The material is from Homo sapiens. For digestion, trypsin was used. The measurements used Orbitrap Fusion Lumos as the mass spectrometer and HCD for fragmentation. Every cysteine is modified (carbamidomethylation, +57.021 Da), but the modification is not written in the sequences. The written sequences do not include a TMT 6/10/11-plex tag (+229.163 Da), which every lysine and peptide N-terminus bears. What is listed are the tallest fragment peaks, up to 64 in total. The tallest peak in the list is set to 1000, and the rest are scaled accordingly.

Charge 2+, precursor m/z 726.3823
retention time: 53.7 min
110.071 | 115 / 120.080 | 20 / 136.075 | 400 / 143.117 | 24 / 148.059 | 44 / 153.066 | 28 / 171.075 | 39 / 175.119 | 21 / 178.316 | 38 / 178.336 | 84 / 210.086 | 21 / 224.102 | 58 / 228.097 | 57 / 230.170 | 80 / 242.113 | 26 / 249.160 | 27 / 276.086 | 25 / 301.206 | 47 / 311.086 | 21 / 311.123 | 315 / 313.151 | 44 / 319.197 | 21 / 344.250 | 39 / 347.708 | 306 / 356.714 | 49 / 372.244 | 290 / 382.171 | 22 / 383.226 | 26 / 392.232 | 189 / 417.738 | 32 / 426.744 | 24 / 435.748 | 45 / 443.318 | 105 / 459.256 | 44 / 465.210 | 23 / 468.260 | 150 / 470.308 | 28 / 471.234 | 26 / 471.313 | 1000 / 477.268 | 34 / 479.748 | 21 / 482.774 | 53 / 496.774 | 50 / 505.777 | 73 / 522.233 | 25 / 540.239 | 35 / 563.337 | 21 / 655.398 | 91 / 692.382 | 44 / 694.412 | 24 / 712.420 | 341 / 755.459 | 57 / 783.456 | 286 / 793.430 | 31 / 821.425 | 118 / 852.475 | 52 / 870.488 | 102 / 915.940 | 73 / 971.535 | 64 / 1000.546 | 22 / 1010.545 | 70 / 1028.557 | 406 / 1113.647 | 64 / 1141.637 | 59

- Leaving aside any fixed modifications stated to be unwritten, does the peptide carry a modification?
  Modifications to report: none.

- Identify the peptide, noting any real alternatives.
  AAVPSGASTGIYE (99%)

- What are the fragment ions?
  Y immonium 136.08, y1 148.06, internal-PSG-H2O 224.10, cleaved tag 230.17, internal-PSG 242.11, b1 301.21, y2 311.12, internal-PSGA 313.15, a2 344.25, b2 372.24, a3 443.32, b3 471.31, b5 655.40, b6-H2O 694.41, b6 712.42, a7 755.46, b7 783.46, b8-H2O 852.48, b8 870.49, b9 971.54, b10-H2O 1010.55, b10 1028.56, a11 1113.65, b11 1141.64

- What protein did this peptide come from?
  Gamma-enolase (ENO2, P09104), residues 33 to 45 (shared; other genes: 2).

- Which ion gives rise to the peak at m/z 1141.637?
  The ion observed at m/z 1141.637 is b11. It represents the first 11 residues (AAVPSGASTGI), charge 1+.

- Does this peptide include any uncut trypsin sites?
  No missed cleavages.